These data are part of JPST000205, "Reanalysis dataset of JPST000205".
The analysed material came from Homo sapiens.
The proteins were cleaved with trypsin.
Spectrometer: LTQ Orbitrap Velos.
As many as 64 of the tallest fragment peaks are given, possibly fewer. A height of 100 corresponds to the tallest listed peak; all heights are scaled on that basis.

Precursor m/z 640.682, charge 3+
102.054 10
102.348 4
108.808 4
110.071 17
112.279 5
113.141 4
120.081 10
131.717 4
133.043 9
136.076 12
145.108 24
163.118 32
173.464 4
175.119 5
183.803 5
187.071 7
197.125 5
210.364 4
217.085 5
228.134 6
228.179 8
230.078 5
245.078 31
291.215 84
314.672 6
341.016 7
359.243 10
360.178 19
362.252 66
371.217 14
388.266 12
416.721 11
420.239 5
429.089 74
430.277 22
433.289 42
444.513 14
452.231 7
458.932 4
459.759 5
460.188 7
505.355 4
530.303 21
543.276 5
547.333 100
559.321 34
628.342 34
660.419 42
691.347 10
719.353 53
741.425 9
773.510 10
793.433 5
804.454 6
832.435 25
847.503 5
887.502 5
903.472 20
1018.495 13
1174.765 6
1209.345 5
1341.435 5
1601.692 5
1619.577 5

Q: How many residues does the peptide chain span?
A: 15 residues in total.

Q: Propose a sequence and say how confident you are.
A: [+144.1021]-TIAEC[+57.0215]LADELINAAK[+144.1021]
Match confidence: confident

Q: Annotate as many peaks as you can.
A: 102.054 -> Imm-E; 133.043 -> Imm-C(cam); 145.108 -> tag ion; 187.071 -> AD internal; 228.134 -> IN internal; 245.078 -> DE internal; 291.215 -> y1; 359.243 -> b2; 362.252 -> y2; 430.277 -> b3; 433.289 -> y3; 460.188 -> C[+57.0215]LAD internal; 530.303 -> y4-17; 547.333 -> y4; 559.321 -> b4; 660.419 -> y5; 719.353 -> b5; 832.435 -> b6; 903.472 -> b7; 1018.495 -> b8